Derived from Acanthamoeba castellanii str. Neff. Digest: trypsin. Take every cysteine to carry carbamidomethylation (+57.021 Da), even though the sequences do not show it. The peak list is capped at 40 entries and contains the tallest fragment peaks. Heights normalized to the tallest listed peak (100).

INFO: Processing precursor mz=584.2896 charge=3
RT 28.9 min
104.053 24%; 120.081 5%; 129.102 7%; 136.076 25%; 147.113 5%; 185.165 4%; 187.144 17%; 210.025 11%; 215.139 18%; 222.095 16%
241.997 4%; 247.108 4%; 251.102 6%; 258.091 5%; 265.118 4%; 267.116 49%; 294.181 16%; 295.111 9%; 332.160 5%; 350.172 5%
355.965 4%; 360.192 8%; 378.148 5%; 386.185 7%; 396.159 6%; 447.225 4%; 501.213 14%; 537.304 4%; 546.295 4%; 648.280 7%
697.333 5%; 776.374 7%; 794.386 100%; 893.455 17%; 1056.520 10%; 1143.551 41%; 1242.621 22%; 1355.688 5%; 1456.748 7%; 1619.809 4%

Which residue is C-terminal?
Lysine, symbol K.

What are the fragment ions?
y6 (794.386); a2 (267.116); y9 (1143.551); imm. Y (136.076); imm. M (104.053); y10 (1242.621); TL internal (215.139); TL-28 internal (187.144); y7 (893.455); y2 (294.181); PCKD internal (501.213); y8 (1056.520); b2 (295.111); YVP internal (360.192); PCK internal (386.185); y12 (1456.748); y1-18 (129.102); y6-18 (776.374); PCKDF internal (648.280); b3 (396.159); SY internal (251.102); y5 (697.333); y1 (147.113); PC internal (258.091); imm. F (120.081); VSY internal (350.172); b3-18 (378.148); VSY-18 internal (332.160); y4 (537.304); YT-18 internal (247.108); y13 (1619.809); YT internal (265.118); SYVP internal (447.225)

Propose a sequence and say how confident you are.
MYTLVSYVPCKDFK
How sure: high

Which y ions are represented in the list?
y1, y2, y4, y5, y6, y7, y8, y9, y10, y12 and y13.

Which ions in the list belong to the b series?
b2 and b3.

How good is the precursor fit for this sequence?
The theoretical value, m/z 584.2896, yields a relative error of 0.0 ppm.

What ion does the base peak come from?
The signal at m/z 794.386 is annotated y6: the last 6 residues (PCKDFK), charge 1+.